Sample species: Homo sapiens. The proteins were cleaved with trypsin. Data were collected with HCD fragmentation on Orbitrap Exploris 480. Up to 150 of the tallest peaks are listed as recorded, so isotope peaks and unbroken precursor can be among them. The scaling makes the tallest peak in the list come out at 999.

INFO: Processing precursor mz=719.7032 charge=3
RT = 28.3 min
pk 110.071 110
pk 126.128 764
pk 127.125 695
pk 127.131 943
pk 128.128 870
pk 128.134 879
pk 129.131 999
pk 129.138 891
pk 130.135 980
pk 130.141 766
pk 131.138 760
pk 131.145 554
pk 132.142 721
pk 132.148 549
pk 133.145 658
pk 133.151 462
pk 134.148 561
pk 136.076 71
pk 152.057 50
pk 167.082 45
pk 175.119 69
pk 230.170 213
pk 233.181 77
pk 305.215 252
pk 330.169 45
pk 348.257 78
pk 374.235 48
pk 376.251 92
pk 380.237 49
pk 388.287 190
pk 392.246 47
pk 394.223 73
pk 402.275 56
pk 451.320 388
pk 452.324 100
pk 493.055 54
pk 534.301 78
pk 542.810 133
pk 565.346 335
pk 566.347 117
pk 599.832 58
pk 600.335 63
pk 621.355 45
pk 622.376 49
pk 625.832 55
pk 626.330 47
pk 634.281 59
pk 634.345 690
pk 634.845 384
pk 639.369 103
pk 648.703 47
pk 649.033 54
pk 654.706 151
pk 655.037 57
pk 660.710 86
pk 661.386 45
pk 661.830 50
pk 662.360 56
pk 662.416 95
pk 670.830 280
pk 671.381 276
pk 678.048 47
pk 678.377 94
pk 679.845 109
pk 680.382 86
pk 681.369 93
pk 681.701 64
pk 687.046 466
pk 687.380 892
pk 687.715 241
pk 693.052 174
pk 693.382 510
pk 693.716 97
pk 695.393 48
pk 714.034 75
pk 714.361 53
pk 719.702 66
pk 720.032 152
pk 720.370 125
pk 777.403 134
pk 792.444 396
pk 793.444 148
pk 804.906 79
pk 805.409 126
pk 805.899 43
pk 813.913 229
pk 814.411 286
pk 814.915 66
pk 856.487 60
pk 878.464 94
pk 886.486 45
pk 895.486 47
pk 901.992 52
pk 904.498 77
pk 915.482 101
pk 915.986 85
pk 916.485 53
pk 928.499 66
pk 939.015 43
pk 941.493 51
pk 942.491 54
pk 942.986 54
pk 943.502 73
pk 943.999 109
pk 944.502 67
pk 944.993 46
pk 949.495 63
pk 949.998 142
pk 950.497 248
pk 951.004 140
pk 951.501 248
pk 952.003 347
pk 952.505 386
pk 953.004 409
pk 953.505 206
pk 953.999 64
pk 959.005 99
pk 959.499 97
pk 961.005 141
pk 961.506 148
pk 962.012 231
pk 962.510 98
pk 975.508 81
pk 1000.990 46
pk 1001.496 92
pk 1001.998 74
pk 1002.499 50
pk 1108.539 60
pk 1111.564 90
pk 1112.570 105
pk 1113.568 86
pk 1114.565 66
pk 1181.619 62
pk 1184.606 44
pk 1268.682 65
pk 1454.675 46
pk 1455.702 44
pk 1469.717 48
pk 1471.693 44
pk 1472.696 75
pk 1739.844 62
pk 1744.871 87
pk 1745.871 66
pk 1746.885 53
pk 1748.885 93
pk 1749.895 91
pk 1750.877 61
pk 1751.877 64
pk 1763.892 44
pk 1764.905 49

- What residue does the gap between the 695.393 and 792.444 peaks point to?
  The gap equals 97.051 and corresponds to proline (P), which has a residue mass of 97.053.

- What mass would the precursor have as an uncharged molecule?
  That works out to 2156.088 Da: (m/z − 1.00728) × 3.

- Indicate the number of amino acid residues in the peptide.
  It has 13 residues.

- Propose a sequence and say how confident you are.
  [TMTpro]-ASQSHLRNS[Phospho]PEDK[TMTpro], probability 99%

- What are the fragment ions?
  imm H 110.071, tag reporter 126.128, tag reporter 127.125, tag reporter 127.131, tag reporter 128.128, tag reporter 128.134, tag reporter 129.131, tag reporter 129.138, tag reporter 130.135, tag reporter 130.141, tag reporter 131.138, tag reporter 131.145, tag reporter 132.142, tag reporter 132.148, tag reporter 133.145, tag reporter 133.151, tag reporter 134.148, tag ion 305.215, a1 348.257, b1 376.251, y1 451.320, y1 M+1 452.324, b7-NH3 2+ 534.301, b7 2+ 542.810, b8 2+ 599.832, b8 2+ M+1 600.335, b9-H3PO4 2+ 634.345, b9-H3PO4 2+ M+1 634.845, b4 678.377, precursor-H3PO4 3+ 687.046, precursor-H3PO4 3+ M+1 687.380, precursor-H3PO4 3+ M+2 687.715, y3 695.393, precursor-NH3 3+ 714.034, precursor 3+ 719.702, precursor 3+ M+1 720.032, precursor 3+ M+2 720.370, y4 792.444, y4 M+1 793.444, b12-H3PO4 2+ 804.906, b12-H3PO4 2+ M+1 805.409, b6 928.499, y6-H3PO4 975.508, b8-NH3 1181.619

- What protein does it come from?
  Eukaryotic translation initiation factor 4E-binding protein 1 (EIF4EBP1, Q13541), residues 93 to 105.

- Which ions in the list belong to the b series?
  b1, b4, b6, b7 and b8.